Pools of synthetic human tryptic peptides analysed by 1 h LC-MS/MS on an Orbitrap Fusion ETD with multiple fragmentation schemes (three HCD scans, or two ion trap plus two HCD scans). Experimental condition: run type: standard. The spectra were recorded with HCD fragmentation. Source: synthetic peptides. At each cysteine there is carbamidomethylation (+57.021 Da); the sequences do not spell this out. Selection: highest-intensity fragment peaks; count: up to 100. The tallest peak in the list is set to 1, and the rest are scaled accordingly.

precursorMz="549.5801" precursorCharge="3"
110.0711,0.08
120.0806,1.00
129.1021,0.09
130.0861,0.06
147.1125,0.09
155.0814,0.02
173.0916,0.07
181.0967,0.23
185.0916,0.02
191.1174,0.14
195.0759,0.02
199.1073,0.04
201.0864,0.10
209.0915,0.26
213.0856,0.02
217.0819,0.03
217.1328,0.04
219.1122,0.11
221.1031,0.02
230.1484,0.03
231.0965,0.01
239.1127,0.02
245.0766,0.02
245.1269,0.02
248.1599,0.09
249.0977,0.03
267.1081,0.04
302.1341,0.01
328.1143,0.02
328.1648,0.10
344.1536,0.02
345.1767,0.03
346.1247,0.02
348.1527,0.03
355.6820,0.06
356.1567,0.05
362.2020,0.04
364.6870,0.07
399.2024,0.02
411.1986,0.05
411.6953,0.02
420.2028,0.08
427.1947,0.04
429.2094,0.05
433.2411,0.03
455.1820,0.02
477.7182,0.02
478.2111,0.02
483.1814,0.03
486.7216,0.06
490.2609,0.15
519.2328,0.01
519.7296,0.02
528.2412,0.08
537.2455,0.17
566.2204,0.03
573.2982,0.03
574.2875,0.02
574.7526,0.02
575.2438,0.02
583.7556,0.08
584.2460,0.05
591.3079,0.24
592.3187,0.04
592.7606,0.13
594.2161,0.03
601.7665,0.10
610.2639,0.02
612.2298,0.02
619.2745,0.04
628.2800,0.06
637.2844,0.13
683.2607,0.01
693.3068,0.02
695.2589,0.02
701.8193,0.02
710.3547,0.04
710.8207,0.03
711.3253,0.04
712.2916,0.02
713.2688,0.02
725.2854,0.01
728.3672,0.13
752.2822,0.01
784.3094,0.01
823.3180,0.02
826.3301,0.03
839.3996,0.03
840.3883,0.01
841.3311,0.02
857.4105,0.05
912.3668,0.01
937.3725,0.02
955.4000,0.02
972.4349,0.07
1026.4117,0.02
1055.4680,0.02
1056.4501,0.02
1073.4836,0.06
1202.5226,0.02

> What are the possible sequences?
EPFAETDEHTGANTK
Confidence: confident

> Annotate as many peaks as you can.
[(110.0711, "imm. H"), (120.0806, "imm. F"), (129.1021, "y1-H2O"), (130.0861, "y1-NH3"), (147.1125, "y1"), (173.0916, "y3-NH3(2+)"), (191.1174, "int FA-CO"), (199.1073, "a2"), (201.0864, "int AE"), (209.0915, "b2-H2O"), (213.0856, "int ET-H2O"), (217.0819, "int TD"), (217.1328, "int PF-CO"), (219.1122, "int FA"), (221.1031, "int HT-H2O"), (230.1484, "y2-H2O"), (231.0965, "int ET"), (239.1127, "int HT"), (245.0766, "int DE"), (245.1269, "int PF"), (248.1599, "y2"), (249.0977, "int EH-H2O"), (267.1081, "int EH"), (302.1341, "int AET"), (328.1143, "int ETD-H2O"), (344.1536, "int TGAN"), (345.1767, "y3-NH3"), (346.1247, "int ETD"), (348.1527, "int FAE"), (355.6820, "y7-H2O(2+)"), (356.1567, "b3-H2O"), (362.2020, "y3"), (364.6870, "y7(2+)"), (420.2028, "y8-H2O(2+)"), (427.1947, "b4-H2O"), (429.2094, "y8(2+)"), (433.2411, "y4"), (477.7182, "y9-H2O(2+)"), (478.2111, "y9-NH3(2+)"), (483.1814, "int TDEH"), (486.7216, "y9(2+)"), (490.2609, "y5"), (528.2412, "y10-H2O(2+)"), (537.2455, "y10(2+)"), (573.2982, "y6-H2O"), (574.2875, "y6-NH3"), (591.3079, "y6"), (592.7606, "y11-H2O(2+)"), (601.7665, "y11(2+)"), (628.2800, "y12-H2O(2+)"), (637.2844, "y12(2+)"), (701.8193, "y13-H2O(2+)"), (710.3547, "y7-H2O"), (710.8207, "y13(2+)"), (711.3253, "y13(2+) 13C"), (728.3672, "y7"), (839.3996, "y8-H2O"), (840.3883, "y8-NH3"), (857.4105, "y8"), (972.4349, "y9"), (1055.4680, "y10-H2O"), (1056.4501, "y10-NH3"), (1073.4836, "y10"), (1202.5226, "y11")]